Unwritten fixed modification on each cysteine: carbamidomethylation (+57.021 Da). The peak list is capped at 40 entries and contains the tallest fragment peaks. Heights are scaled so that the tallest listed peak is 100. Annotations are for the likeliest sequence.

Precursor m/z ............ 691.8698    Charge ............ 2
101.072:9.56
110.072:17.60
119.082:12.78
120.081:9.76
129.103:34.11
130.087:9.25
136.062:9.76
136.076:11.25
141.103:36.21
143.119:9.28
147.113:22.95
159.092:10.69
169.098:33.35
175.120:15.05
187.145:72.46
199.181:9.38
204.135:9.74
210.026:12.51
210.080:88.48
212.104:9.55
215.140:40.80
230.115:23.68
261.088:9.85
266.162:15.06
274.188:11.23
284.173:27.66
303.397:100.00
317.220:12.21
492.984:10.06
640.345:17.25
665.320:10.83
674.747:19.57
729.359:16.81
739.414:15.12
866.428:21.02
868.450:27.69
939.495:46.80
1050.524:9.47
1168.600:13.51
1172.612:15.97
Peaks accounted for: 101.072 is immonium Q | 110.072 is immonium H | 129.103 is y1-H2O | 130.087 is y1-NH3 | 147.113 is y1 | 187.145 is a2 | 215.140 is b2 | 266.162 is y2-H2O | 284.173 is y2 | 640.345 is y5 | 739.414 is y6 | 868.450 is y7 | 939.495 is y8 | 1050.524 is y9-NH3 | 1168.600 is y10
Suggested sequence: TLTQAEVNEIHK
Posterior probability: 99%
Also possible: none close
Chemical formula: C59H99N17O21 | Mass error: +3.5 ppm | Explained intensity: 42% | Bonds covered: 7 of 11 | From protein: Probable phenylalanine--tRNA ligase, mitochondrial (PheRS-m, O16129) | Protein positions: 427-438 | Measured neutral mass: 1381.725 Da

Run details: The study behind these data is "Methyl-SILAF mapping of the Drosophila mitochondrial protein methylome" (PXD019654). Source organism: Drosophila melanogaster. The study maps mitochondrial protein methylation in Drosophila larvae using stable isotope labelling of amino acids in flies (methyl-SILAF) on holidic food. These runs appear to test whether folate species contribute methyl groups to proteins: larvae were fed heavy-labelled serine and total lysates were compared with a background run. enzyme=trypsin. The peptide ions were fragmented by HCD.